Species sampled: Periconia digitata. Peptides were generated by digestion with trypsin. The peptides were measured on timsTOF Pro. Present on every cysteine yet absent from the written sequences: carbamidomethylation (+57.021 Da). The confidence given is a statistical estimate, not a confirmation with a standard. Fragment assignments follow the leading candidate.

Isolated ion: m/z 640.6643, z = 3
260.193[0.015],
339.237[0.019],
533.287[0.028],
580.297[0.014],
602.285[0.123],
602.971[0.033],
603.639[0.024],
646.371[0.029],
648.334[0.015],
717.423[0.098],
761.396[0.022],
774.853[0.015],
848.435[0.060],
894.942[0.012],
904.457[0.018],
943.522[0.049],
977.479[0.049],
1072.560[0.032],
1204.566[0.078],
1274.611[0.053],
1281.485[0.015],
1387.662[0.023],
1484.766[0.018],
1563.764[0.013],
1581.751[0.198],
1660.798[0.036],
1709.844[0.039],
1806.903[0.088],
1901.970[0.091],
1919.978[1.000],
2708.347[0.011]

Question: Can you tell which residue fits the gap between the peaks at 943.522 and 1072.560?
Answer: The gap is 129.038, which matches glutamate (E), residue mass 129.043.

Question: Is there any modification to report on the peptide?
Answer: No modification to report.

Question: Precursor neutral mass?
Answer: 1918.971 Da [(m/z − 1.00728) × 3].

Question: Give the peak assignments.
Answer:
- y2, 260.193
- b3, 339.237
- y5, 533.287
- b11^2, 580.297
- y11^2, 602.285
- y17^3, 602.971
- y6, 646.371
- b7, 717.423
- y7, 761.396
- y8, 848.435
- y17-H2O^2, 894.942
- b9, 943.522
- y9, 977.479
- b10, 1072.560
- b12, 1274.611
- y13, 1387.662
- y15-H2O, 1563.764
- y15, 1581.751
- b16, 1660.798
- y16, 1709.844
- y17, 1806.903
- p, 1919.978

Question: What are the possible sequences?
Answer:
* IPKPPPSPEESDLASDLK - very high, 99%